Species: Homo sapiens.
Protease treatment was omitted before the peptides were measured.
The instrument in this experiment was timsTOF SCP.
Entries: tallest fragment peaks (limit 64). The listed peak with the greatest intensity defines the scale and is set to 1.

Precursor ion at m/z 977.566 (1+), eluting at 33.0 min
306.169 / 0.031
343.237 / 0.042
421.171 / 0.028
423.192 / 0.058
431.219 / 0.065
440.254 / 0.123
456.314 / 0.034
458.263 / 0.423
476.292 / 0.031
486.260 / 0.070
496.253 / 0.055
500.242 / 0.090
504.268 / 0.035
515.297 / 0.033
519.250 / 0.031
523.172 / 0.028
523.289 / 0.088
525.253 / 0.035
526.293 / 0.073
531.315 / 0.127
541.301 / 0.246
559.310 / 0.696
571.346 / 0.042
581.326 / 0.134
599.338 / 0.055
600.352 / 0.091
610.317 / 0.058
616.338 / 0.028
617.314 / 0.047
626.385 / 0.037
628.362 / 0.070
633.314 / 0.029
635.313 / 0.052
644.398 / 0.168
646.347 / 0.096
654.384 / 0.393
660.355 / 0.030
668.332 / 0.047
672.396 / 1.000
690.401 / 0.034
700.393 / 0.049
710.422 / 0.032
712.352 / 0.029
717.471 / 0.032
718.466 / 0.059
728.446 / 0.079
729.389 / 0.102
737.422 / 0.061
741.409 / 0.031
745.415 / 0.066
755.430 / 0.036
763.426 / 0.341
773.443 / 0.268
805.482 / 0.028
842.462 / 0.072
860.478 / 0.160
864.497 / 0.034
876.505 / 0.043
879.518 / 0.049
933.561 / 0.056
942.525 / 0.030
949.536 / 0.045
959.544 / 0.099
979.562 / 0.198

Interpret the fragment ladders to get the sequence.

Converting the precursor at m/z 977.566 (1+) to neutral mass gives 976.559 Da.

Take water plus a proton (19.018) as the start and read the y series from the C-terminus:
y? 306.169: +287.151 = possibly M + R (order not shown)
y? 763.426: +457.257 = an unread stretch
y? 876.505: +113.079 = L/I
MH+ exceeds the last y ion by 101.06, corresponding to T

In the b series, reading runs from the N-terminus and begins at a proton (1.007):
b? 343.237: +342.230 = an unread stretch
b? 458.263: +115.026 = D
b? 559.310: +101.047 = T
b? 672.396: +113.086 = L/I
b? 773.443: +101.047 = T
b? 860.478: +87.035 = S
Subtract the last b ion from the whole peptide (MH+, less water): 99.08 = V

The complement of y 763.426 lies 128.09 from b 343.237: K

We match the spectrum to TLKDTITSV, calculated mass 976.544 Da. The ladders do not distinguish L from I.

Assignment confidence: confident
Fragment annotation: 306.169 = y(3), 343.237 = b(3), 431.219 = int DTIT, 440.254 = b(4)-H2O, 458.263 = b(4), 531.315 = a(5), 541.301 = b(5)-H2O, 559.310 = b(5), 617.314 = y(6)-H2O, 644.398 = a(6), 654.384 = b(6)-H2O, 672.396 = b(6), 745.415 = y(7)-H2O, 755.430 = b(7)-H2O, 763.426 = y(7), 773.443 = b(7), 842.462 = b(8)-H2O, 860.478 = b(8), 876.505 = y(8), 959.544 = prec-H2O